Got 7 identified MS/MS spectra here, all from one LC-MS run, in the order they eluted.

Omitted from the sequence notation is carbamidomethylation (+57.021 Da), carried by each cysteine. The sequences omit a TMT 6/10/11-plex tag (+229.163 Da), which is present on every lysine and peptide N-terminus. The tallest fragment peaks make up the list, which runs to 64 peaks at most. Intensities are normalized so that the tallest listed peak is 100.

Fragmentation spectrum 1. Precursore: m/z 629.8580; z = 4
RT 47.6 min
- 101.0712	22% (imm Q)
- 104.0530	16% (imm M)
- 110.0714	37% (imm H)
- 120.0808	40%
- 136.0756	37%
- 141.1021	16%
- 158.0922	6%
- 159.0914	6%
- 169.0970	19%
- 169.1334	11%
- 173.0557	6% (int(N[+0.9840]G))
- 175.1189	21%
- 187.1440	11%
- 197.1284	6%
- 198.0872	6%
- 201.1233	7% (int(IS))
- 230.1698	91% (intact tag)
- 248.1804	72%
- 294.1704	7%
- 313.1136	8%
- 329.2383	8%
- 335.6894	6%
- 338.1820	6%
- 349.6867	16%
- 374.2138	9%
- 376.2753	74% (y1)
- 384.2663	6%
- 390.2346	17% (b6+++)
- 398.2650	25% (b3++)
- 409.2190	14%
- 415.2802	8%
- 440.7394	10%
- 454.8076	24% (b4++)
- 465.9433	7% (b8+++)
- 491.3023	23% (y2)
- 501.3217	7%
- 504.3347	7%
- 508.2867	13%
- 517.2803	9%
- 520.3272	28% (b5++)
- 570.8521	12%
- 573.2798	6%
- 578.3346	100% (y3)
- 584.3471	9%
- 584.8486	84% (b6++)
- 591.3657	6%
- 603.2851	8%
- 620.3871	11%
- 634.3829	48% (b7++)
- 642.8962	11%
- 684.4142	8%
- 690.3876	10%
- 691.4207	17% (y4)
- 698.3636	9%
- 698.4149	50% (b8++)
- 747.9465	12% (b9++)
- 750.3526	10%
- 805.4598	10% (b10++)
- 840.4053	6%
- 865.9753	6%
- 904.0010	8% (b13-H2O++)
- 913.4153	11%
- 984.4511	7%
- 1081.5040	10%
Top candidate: KAHLMEVQVN[+0.9840]GGTISDK picked at isotope +1
Probability correct: 90%

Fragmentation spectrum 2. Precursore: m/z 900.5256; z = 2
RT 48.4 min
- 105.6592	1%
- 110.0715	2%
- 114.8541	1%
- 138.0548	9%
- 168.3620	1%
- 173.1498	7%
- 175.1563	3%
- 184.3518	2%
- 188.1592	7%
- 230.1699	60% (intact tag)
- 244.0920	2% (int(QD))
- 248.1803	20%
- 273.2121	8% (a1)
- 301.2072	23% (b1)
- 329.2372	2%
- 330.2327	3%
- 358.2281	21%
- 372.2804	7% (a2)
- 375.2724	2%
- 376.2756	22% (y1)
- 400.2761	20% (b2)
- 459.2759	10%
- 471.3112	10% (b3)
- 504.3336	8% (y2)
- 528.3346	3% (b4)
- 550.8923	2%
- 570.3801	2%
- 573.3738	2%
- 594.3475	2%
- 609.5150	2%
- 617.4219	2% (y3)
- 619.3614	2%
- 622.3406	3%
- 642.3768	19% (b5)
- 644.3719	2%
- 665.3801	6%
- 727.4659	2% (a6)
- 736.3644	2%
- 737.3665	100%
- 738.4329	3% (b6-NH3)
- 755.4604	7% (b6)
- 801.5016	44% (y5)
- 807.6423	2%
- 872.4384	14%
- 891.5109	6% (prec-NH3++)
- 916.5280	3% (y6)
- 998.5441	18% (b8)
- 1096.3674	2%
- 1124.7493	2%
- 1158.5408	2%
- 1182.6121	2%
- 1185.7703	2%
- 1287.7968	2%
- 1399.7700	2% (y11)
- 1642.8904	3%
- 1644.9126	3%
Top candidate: AVAGNIQDPSLQK picked at isotope +1
Probability correct: 99%

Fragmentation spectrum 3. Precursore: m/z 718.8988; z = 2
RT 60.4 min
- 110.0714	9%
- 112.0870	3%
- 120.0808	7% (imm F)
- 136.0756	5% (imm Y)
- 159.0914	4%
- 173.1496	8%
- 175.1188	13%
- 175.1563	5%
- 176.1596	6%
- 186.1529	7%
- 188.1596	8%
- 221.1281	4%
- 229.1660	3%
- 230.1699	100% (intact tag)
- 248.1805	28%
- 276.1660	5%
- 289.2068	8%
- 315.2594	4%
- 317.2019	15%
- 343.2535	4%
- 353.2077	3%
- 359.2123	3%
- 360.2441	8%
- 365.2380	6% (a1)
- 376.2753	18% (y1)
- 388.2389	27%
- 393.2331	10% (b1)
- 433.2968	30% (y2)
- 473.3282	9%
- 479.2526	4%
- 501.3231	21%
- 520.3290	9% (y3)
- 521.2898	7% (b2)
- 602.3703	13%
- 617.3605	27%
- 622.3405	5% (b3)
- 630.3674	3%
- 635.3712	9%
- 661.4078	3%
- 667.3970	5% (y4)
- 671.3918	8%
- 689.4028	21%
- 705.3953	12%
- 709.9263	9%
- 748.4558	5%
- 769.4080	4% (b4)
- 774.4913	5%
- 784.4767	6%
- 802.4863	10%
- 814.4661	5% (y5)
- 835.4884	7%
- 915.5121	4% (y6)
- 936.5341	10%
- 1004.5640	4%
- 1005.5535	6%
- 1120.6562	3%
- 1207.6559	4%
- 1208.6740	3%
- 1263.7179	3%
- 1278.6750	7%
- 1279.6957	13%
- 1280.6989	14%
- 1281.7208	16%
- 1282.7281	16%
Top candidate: YQTFFSGK picked at isotope +1
Probability correct: 90%

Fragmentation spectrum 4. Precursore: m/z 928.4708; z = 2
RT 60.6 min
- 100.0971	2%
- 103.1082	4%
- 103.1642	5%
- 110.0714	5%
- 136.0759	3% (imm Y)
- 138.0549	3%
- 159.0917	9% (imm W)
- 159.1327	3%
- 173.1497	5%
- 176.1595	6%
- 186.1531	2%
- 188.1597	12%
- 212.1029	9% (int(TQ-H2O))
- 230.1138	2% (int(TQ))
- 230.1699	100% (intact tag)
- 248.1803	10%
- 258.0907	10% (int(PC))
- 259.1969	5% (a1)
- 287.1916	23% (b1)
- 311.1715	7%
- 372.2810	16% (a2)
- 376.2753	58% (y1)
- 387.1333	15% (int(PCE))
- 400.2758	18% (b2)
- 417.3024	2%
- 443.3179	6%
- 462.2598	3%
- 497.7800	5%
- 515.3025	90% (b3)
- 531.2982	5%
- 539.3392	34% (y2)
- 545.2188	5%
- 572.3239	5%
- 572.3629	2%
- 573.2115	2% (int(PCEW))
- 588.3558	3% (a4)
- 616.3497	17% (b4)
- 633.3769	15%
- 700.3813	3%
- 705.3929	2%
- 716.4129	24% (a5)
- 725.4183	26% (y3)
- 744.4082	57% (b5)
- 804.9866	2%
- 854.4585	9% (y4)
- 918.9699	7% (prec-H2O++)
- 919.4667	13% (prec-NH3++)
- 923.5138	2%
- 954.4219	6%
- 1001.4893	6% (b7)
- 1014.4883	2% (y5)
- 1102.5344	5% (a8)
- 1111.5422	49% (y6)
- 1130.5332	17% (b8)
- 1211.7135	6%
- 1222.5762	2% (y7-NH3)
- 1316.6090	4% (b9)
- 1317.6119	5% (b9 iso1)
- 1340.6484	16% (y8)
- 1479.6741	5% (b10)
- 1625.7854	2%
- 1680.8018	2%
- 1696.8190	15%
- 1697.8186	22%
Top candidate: GLDTQPCEWYK picked at isotope +1
Probability correct: 90%

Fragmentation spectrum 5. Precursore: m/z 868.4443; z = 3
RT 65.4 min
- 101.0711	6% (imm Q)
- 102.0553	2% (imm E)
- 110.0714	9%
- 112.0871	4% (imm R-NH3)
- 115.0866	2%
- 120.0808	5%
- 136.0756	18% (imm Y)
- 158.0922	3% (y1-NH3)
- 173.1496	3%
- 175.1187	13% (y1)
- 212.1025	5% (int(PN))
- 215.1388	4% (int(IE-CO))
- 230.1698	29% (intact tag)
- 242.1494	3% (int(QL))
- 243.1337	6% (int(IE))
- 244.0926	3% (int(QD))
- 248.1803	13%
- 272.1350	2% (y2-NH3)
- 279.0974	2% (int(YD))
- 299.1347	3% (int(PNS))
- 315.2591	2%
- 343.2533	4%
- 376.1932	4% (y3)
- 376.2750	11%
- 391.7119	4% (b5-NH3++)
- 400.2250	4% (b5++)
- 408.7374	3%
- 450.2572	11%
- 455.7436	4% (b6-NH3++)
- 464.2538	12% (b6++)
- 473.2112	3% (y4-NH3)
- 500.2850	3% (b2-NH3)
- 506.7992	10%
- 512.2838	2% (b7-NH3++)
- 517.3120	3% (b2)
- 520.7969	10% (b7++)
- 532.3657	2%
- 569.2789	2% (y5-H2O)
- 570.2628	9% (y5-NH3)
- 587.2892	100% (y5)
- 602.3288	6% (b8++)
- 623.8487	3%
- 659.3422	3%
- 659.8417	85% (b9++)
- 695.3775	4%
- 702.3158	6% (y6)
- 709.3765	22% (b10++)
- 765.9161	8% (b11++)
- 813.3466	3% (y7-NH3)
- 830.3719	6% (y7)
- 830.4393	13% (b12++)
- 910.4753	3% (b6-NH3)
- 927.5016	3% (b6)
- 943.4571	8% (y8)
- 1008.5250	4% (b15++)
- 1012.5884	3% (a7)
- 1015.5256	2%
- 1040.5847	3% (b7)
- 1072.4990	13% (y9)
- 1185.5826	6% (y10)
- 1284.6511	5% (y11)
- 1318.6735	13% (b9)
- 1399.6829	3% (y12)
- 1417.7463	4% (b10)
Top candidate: MRPANQLYDVIELQDPNSNR picked at isotope +1
Probability correct: 99%

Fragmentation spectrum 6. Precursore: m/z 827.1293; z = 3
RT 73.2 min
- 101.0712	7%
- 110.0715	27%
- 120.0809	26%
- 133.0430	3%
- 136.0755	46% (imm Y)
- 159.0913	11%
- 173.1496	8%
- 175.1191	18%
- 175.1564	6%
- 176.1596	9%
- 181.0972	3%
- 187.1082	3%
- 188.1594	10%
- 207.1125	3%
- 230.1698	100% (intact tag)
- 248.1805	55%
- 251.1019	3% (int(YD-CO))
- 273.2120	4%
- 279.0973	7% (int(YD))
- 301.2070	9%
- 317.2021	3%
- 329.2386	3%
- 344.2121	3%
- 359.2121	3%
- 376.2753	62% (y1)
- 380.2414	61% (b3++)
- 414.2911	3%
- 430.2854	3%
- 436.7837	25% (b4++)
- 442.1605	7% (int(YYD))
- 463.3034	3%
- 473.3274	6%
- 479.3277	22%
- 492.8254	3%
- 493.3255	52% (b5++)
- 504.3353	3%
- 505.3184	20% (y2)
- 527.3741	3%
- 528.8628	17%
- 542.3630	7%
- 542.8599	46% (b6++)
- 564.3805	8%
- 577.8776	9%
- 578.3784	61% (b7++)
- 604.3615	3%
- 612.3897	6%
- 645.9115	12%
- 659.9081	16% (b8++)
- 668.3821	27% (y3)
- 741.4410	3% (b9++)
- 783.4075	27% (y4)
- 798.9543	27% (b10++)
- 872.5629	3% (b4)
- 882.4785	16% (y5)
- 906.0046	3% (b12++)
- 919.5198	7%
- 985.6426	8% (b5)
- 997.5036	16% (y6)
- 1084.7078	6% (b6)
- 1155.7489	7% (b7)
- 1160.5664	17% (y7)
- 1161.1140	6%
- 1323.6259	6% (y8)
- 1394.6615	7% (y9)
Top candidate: GKDLLVAYYDVDYEK picked at isotope +1
Probability correct: 99%

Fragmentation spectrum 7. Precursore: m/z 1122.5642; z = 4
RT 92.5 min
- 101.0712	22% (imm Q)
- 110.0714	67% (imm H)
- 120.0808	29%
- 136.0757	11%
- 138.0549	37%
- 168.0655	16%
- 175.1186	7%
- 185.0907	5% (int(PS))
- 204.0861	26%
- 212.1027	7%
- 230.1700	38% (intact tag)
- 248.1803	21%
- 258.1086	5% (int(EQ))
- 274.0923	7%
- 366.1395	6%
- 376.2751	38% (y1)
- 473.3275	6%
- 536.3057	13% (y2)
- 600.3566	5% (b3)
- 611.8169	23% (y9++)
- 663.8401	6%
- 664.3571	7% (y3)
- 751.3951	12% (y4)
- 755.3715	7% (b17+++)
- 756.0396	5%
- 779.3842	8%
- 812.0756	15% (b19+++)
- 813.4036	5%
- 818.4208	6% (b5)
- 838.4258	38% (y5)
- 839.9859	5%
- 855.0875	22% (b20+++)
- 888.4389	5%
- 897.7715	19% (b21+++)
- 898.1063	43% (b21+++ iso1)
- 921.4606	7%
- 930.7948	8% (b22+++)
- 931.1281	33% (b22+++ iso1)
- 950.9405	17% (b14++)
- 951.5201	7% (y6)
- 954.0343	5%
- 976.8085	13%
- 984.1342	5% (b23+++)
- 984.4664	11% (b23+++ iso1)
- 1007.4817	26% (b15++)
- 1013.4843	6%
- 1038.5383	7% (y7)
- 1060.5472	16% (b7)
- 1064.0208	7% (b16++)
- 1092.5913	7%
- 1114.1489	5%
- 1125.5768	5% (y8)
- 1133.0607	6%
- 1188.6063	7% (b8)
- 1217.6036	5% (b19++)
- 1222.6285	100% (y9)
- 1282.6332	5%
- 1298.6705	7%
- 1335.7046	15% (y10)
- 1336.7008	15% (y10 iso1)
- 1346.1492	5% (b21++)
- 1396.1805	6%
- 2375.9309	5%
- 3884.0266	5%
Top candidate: QLESMLEQHSTEEEIIHAVEQVCSILPSSLSSQCK picked at isotope +2
Probability correct: 95%

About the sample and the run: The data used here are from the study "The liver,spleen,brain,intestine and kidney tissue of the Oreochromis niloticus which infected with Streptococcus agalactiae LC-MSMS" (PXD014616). Organism: Oreochromis niloticus niloticus. The sample: fraction: 10. Digestion of the proteins employed trypsin. The mass spectrometer used was Q Exactive, with HCD as the fragmentation method.